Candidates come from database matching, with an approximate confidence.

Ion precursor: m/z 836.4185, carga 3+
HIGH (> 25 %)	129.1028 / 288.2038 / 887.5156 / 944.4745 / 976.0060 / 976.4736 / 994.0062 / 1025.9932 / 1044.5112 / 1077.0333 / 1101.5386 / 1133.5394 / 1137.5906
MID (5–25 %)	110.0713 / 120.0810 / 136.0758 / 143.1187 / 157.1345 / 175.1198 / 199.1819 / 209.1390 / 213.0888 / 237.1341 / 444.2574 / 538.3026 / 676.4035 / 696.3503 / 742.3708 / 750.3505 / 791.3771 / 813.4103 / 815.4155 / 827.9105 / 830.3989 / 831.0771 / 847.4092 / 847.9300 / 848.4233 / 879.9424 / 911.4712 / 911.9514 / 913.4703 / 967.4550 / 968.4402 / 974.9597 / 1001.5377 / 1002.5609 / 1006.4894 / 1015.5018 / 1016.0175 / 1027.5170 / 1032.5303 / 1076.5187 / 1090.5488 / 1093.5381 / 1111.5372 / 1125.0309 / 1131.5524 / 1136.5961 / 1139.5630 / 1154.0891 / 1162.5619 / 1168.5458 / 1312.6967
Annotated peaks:
| m/z | ion |
|---|---|
| 976.4736 | y15(2+) |
| 1133.5394 | y18(2+) |
| 1101.5386 | y18-CH4SO(2+) |
| 1025.9932 | y16(2+) |
| 911.9514 | y14(2+) |
| 175.1198 | y1 |
| 1076.5187 | y17(2+) |
| 1125.0309 | y18-NH3(2+) |
| 538.3026 | b6-H2O |
| 815.4155 | y13-CH4SO(2+) |
| 847.4092 | y13(2+) |
| 879.9424 | y14-CH4SO(2+) |
| 696.3503 | y5 |
| 967.4550 | y15-H2O(2+) |
| 830.3989 | prec-H2O(3+) |
Call: AGINTVEELIQRNEEDM(+15.99)M(+15.99)KVR
Confidence in the match: 90%
Mods: oxidation on M17 and oxidation on M18; Chemical formula: C102H175N31O38S2; Calculated monoisotopic mass: 2506.2156 Da; Intensity explained: 27%; Protein match: DNA-directed RNA polymerase subunit alpha (rpoA, A0A1M6GAI9); Position in protein: 269-289; Measured neutral mass: 2506.234 Da

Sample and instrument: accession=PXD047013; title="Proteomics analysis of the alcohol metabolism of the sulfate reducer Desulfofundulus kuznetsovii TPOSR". The sample analysed here came from Desulfofundulus sp. TPOSR. Conditions of this sample: strain: TPOSR (DSM 110707); genome: GCF_011393055.1; material: cells; treatment: lactate (20 mM) as electron donor; time: mid-exponential phase. Proteins were digested with trypsin. Measured on Orbitrap Exploris 480 (HCD).